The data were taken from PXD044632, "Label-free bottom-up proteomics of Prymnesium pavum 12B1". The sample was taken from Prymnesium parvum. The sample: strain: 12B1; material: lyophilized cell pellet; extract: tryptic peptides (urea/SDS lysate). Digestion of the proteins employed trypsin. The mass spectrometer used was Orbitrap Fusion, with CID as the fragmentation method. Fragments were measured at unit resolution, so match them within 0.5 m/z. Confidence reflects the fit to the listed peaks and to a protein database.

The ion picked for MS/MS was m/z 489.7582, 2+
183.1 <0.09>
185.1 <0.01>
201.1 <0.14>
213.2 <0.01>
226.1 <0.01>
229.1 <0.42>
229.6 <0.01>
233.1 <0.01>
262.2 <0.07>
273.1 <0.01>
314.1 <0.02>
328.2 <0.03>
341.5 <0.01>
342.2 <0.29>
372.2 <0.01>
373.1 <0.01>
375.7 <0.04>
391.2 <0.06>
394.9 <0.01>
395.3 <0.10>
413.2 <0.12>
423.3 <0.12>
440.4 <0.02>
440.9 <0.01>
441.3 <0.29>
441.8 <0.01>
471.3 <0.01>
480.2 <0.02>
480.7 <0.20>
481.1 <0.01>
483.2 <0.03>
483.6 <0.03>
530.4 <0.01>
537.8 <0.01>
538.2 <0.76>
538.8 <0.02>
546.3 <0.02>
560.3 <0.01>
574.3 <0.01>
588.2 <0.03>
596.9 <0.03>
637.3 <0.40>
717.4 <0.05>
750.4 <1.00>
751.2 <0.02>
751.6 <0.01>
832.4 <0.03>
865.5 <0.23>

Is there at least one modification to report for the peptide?
No, there is none to report.

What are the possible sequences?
{"IDLVFEDK": "near certain, 99%"}

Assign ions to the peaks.
262.2: y2 | 391.2: y3 | 538.2: y4 | 637.3: y5 | 750.4: y6 | 375.7: y6^2+ | 865.5: y7 | 229.1: b2 | 342.2: b3 | 441.3: b4 | 588.2: b5 | 717.4: b6 | 832.4: b7 | 423.3: b4-H2O | 201.1: a2 | 413.2: a4 | 480.7: parent-H2O^2+ | 751.2: y6 M+1